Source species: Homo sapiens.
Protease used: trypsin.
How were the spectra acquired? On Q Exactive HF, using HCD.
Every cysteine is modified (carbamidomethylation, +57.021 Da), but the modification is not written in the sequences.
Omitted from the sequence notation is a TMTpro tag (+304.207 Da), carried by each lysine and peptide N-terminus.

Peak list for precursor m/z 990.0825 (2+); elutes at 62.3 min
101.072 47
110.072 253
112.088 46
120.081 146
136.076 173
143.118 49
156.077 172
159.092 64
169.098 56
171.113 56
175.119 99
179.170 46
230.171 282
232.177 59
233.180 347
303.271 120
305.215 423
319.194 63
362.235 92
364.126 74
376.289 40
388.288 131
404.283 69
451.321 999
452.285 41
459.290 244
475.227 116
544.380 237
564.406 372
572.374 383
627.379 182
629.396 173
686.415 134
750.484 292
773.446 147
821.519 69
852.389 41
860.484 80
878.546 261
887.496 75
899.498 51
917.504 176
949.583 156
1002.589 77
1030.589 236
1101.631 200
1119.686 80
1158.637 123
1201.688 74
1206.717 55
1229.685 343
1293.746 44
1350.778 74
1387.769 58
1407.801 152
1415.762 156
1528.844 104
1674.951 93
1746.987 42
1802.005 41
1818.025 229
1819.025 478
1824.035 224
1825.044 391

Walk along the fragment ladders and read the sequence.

At charge 2+, a precursor m/z of 990.0825 gives a neutral mass of 1978.150 Da.

y series, C-terminal residue first, counted from water plus a proton (19.018):
y1 451.321: +432.303 = K(+304.21)
y2 564.406: +113.085 = L/I
y3 750.484: +186.078 = W
y4 821.519: +71.035 = A
y5 878.546: +57.027 = G
y6 949.583: +71.037 = A
y8 1119.686: +170.103 = a mass that would fit A + V, or G + L/I
y9 1206.717: +87.031 = S
y10 1293.746: +87.029 = S
y11 1350.778: +57.032 = G
y12 1407.801: +57.023 = G
From the last y ion to the intact peptide (MH+): 571.36 = a gap, left open

b ladder from the N-terminus, baseline proton = 1.007:
b2 459.290: +458.283 = a mass that would fit G + P, after taking off the terminal +304.21
b3 572.374: +113.084 = L/I
b4 629.396: +57.022 = G
b5 686.415: +57.019 = G
b6 773.446: +87.031 = S
b7 860.484: +87.038 = S
b8 917.504: +57.020 = G
b9 1030.589: +113.085 = L/I
b10 1101.631: +71.042 = A
b11 1158.637: +57.006 = G
b12 1229.685: +71.048 = A
b13 1415.762: +186.077 = W
b14 1528.844: +113.082 = L/I
Between the last b ion and the whole peptide (MH+ - H2O): 432.30 = K(+304.21)

Result: <gap 458.283>LGGSSGLAGAWLK, incomplete where a mass is shown. L stands for leucine or isoleucine, which have the same mass.

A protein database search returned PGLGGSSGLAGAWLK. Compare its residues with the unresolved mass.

(tmtpro)-PG weighs 458.281, for the gap of 458.283.
The peptide's calculated mass is 1978.150 Da.

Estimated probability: 99%
Marked peaks:
  451.321 y(1)
  564.406 y(2)
  750.484 y(3)
  821.519 y(4)
  878.546 y(5)
  949.583 y(6)
  1119.686 y(8)
  1206.717 y(9)
  1293.746 y(10)
  1350.778 y(11)
  1407.801 y(12)
  459.290 b(2)
  572.374 b(3)
  629.396 b(4)
  686.415 b(5)
  773.446 b(6)
  860.484 b(7)
  917.504 b(8)
  1030.589 b(9)
  1101.631 b(10)
  1158.637 b(11)
  1229.685 b(12)
  1415.762 b(13)
  1528.844 b(14)
  899.498 b(8)-H2O
  544.380 a(3)
  1002.589 a(9)
  1201.688 a(12)
  1387.769 a(13)
  143.118 GL-CO internal
  171.113 GL internal
  159.092 immonium W
  305.215 cleaved tag